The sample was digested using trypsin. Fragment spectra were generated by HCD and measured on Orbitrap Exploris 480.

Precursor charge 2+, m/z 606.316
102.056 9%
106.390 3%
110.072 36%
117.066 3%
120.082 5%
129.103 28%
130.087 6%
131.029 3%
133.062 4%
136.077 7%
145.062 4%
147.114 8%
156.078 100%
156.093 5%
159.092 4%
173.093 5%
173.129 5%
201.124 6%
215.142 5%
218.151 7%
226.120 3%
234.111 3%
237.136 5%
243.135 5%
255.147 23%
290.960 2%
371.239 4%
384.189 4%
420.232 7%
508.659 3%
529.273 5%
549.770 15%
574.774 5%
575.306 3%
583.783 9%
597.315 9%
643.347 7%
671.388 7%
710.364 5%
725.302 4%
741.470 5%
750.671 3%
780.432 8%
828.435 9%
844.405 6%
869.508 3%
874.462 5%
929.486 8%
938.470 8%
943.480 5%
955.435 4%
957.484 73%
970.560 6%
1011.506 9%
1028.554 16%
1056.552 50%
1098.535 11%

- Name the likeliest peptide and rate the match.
  ISGDRWLEVH, 0.99

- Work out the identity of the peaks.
  156.078 y1, 957.484 b8, 1056.552 b9, 110.072 H immonium, 255.147 y2, 1028.554 a9, 549.770 y9^2, 1098.535 y9, 828.435 b7, 1011.506 y8, 102.056 E immonium, 597.315 precursor-H2O^2, 929.486 a8, 420.232 y6^2, 201.124 b2, 215.142 int. LE-CO, 529.273 b5, 243.135 int. LE, 237.136 y2-H2O, 173.129 a2, 384.189 y3, 159.092 W immonium, 145.062 int. SG, 117.066 int. SG-CO

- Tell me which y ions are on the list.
  y1, y2, y3, y6, y8 and y9.

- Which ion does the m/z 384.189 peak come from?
  The signal at m/z 384.189 is annotated y3: the last 3 residues (EVH), charge 1+.

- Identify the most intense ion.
  The peak at m/z 156.078 belongs to y1, i.e. the last residue (H), charge 1+.